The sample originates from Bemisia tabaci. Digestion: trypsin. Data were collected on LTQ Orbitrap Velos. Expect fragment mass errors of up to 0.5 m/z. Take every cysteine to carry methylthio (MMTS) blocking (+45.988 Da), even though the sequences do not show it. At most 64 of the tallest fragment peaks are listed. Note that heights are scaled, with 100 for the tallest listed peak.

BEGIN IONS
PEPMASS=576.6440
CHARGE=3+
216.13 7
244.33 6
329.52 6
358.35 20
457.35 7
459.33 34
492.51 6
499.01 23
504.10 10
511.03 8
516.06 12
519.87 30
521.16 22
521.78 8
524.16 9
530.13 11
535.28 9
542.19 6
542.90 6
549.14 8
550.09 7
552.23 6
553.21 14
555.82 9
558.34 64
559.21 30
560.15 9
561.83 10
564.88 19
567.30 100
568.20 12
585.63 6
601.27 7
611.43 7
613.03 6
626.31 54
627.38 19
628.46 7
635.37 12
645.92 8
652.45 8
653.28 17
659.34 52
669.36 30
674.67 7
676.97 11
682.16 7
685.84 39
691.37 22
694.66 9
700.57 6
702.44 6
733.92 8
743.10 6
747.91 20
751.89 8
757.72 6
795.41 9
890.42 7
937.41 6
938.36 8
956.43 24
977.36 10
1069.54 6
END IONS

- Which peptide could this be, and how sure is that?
  TNIQIVGDDLTVTNPK
Reliability: 99%

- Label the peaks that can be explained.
  216.13 b2, 457.35 b4, 459.33 y4, 530.13 y10++, 535.28 b10++, 552.23 b5-H2O, 553.21 b5-NH3, 558.34 y5, 559.21 y5 isotope, 626.31 b12-H2O++, 635.37 b12++, 652.45 b6-NH3, 659.34 y6, 669.36 b6, 676.97 b13-H2O++, 685.84 b13++, 691.37 y13-H2O++, 700.57 y13++, 733.92 b14-H2O++, 743.10 b14++, 747.91 y14-H2O++, 956.43 b9, 1069.54 b10

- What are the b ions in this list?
  b2, b4, b6, b9, b10, b12, b13 and b14.